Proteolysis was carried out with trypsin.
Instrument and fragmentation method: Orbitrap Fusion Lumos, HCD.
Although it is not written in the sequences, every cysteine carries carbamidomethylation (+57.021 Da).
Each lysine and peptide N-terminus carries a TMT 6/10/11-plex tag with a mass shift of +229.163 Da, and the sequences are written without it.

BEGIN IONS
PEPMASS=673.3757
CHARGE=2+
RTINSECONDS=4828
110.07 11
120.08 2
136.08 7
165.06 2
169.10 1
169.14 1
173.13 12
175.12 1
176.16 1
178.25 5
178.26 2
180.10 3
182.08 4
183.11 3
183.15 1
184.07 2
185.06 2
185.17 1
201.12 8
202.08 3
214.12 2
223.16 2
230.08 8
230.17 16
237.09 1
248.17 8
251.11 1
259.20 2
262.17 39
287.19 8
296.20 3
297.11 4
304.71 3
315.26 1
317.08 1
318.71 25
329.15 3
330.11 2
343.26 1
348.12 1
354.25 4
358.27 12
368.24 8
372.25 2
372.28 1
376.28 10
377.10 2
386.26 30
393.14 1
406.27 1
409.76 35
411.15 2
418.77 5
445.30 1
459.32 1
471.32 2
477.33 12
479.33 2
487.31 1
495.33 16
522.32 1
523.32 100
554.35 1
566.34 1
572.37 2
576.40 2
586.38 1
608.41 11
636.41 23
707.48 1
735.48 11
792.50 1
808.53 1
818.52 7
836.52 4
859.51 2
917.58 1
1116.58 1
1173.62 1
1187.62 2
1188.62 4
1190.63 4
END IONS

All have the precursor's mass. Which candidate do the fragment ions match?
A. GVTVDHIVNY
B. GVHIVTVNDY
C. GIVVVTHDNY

Candidate B.

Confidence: very strong
Peaks accounted for:
* 523.32 = b(3)
* 409.76 = b(6)-H2O++
* 386.26 = b(2)
* 636.41 = b(4)
* 495.33 = a(3)
* 230.17 = whole tag
* 358.27 = a(2)
* 173.13 = int(VT-CO)
* 110.07 = imm. H
* 735.48 = b(5)
* 608.41 = a(4)
* 287.19 = b(1)
* 230.08 = int(ND)
* 368.24 = b(5)++
* 201.12 = int(VT)
* 136.08 = imm. Y
* 818.52 = b(6)-H2O
* 418.77 = b(6)++
* 182.08 = y(1)
* 836.52 = b(6)
* 297.11 = y(2)
* 329.15 = int(VND)
* 202.08 = int(ND-CO)
* 183.11 = int(VT-H2O)
* 411.15 = y(3)
* 214.12 = int(VN)
* 259.20 = a(1)
* 707.48 = a(5)
* 917.58 = b(7)-H2O
* 393.14 = y(3)-H2O
* 808.53 = a(6)